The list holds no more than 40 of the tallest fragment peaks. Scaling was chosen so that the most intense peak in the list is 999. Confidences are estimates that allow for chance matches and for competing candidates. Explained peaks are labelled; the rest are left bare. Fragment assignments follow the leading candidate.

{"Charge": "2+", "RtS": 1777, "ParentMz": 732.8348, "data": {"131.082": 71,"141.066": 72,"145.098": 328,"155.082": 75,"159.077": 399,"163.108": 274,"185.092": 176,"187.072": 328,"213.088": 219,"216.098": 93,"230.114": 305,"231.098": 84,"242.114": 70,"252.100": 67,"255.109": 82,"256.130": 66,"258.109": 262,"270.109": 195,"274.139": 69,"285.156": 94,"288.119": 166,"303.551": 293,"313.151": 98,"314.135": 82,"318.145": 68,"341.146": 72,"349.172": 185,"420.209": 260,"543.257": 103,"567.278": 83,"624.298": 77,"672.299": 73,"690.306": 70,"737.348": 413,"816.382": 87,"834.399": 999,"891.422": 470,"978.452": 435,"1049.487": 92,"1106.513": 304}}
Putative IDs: no reliable match
Measured neutral mass: 1463.655 Da

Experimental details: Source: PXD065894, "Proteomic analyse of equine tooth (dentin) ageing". Taxonomy: Equus caballus. The sample: material: dentin. Peptides were generated by digestion with trypsin. Acquisition instrument: Q Exactive HF.